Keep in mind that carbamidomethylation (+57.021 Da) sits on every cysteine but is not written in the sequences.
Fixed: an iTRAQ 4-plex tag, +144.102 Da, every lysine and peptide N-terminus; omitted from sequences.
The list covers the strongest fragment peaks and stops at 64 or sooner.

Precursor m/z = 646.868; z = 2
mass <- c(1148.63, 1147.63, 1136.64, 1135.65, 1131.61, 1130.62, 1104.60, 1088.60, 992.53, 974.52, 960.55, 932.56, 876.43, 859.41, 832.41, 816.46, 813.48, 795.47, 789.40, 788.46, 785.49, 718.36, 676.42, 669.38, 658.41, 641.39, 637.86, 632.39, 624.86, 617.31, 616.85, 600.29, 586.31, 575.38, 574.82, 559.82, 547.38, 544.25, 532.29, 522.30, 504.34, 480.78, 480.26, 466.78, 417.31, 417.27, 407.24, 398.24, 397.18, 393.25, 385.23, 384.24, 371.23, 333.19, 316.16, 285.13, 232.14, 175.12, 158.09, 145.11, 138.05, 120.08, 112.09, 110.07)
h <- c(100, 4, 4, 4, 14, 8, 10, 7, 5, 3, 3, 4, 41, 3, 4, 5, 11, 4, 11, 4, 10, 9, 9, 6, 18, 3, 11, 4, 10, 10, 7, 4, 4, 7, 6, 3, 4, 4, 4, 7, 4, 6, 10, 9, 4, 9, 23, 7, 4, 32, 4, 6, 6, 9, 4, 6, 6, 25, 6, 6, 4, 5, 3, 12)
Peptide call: KSATHFTGR 99%
Elemental formula: C51[13C]6H93N17[15N]2O15
Theoretical neutral mass: 1291.7241 Da
Share of listed intensity explained: 52%
Cleavages seen: 8 of 8
Source protein: NAD(P)H-hydrate epimerase (Naxe, Q8K4Z3)
Fragment ions: 110.07 -> imm(H), 112.09 -> imm(R-NH3), 120.08 -> imm(F), 145.11 -> intact tag, 158.09 -> y1-NH3, 175.12 -> y1, 232.14 -> y2, 285.13 -> int. HF, 316.16 -> y3-NH3, 333.19 -> y3, 397.18 -> int. SATH, 398.24 -> b5-H2O 2+, 407.24 -> b5 2+, 417.31 -> b1, 480.26 -> y4, 480.78 -> b6 2+, 504.34 -> b2, 522.30 -> b7-H2O 2+, 547.38 -> a3, 559.82 -> b8 2+, 575.38 -> b3, 600.29 -> y5-NH3, 617.31 -> y5, 637.86 -> prec-H2O 2+, 658.41 -> b4-H2O, 676.42 -> b4, 718.36 -> y6, 785.49 -> a5, 789.40 -> y7, 795.47 -> b5-H2O, 813.48 -> b5, 859.41 -> y8-NH3, 876.43 -> y8, 932.56 -> a6, 960.55 -> b6

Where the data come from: The material is from Mus musculus. Experimental condition: material: sperm; itraq mix: Cmtm4 knockout and wild type. The protease used was trypsin. Instrument = Q Exactive.